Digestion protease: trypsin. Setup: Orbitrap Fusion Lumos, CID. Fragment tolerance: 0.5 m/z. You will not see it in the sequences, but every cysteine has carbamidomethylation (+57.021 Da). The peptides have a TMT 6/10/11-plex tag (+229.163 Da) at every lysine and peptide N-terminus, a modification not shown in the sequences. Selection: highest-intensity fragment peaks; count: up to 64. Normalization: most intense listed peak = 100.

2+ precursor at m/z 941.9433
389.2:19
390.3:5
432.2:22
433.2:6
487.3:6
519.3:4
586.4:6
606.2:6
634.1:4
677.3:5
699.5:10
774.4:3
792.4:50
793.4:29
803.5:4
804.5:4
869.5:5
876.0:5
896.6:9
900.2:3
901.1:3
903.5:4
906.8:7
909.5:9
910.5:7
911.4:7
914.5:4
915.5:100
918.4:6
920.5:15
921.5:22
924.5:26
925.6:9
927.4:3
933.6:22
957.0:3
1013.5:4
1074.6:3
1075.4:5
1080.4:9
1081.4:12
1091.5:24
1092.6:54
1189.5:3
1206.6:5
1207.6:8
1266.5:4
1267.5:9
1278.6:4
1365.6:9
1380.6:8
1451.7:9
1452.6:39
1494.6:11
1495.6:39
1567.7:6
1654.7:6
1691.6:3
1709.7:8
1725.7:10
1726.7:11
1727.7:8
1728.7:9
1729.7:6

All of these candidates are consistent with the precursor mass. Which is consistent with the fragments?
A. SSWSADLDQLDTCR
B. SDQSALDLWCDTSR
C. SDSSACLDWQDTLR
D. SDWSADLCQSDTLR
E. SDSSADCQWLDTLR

E

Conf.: firm
Peak labels: y3 = 389.2 | y6 = 803.5 | y8 = 1091.5 | y9 = 1206.6 | y12 = 1451.7 | b2 = 432.2 | b3 = 519.3 | b4 = 606.2 | b5 = 677.3 | b6 = 792.4 | b8 = 1080.4 | b9 = 1266.5 | b11 = 1494.6 | y4-NH3 = 487.3 | y7-NH3 = 914.5 | y8-NH3 = 1074.6 | y9-NH3 = 1189.5 | b6-H2O = 774.4 | a12 = 1567.7 | y3 M+1 = 390.3 | b2 M+1 = 433.2 | b6 M+1 = 793.4